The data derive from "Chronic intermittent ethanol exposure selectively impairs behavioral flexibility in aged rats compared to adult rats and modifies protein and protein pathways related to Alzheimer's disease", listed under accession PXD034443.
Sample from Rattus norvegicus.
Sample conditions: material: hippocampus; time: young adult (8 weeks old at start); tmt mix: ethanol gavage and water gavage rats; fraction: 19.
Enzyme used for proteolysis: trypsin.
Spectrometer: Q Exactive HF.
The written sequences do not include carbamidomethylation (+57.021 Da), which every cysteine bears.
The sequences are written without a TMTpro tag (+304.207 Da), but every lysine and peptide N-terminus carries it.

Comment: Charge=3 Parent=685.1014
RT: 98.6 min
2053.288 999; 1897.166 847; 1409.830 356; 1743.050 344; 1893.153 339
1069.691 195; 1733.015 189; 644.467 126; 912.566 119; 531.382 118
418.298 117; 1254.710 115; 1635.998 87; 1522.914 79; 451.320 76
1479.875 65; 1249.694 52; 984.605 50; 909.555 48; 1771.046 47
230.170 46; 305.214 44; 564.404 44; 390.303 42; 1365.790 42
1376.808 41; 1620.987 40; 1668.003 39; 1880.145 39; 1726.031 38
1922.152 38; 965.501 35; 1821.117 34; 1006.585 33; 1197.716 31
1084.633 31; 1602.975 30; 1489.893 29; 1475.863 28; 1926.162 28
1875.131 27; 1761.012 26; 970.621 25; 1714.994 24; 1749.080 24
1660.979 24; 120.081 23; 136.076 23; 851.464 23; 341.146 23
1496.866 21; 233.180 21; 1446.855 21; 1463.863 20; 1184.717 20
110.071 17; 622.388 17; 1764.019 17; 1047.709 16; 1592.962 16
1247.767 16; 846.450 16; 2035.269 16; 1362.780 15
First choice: IIIPQDVGLTILK and a sodium ion in place of a proton (+21.982 Da), position not fixed by the fragments
ID confidence: 0.90
Not ruled out: none found
From protein: Heat shock 70 kDa protein 12A (Hspa12a, A0A8I6A691) | Location: 520-532
Peak labels:
2053.288 999 (precursor); 1897.166 847 (?); 1409.830 356 (y10); 1743.050 344 (?); 1893.153 339 (?)
1069.691 195 (?); 1733.015 189 (?); 644.467 126 (b3); 912.566 119 (?); 531.382 118 (b2)
418.298 117 (b1); 1254.710 115 (?); 1635.998 87 (y12); 1522.914 79 (y11); 451.320 76 (y1)
1479.875 65 (?); 1249.694 52 (?); 984.605 50 (?); 909.555 48 (?); 1771.046 47 (?)
230.170 46 (?); 305.214 44 (whole tag); 564.404 44 (y2); 390.303 42 (a1); 1365.790 42 (?)
1376.808 41 (b10); 1620.987 40 (?); 1668.003 39 (?); 1880.145 39 (?); 1726.031 38 (?)
1922.152 38 (?); 965.501 35 (?); 1821.117 34 (?); 1006.585 33 (b6); 1197.716 31 (?)
1084.633 31 (?); 1602.975 30 (b12); 1489.893 29 (b11); 1475.863 28 (?); 1926.162 28 (?)
1875.131 27 (?); 1761.012 26 (?); 970.621 25 (?); 1714.994 24 (?); 1749.080 24 (?)
1660.979 24 (?); 120.081 23 (?); 136.076 23 (?); 851.464 23 (?); 341.146 23 (?)
1496.866 21 (?); 233.180 21 (?); 1446.855 21 (?); 1463.863 20 (?); 1184.717 20 (y8)
110.071 17 (?); 622.388 17 (?); 1764.019 17 (?); 1047.709 16 (y7); 1592.962 16 (?)
1247.767 16 (?); 846.450 16 (?); 2035.269 16 (?); 1362.780 15 (?)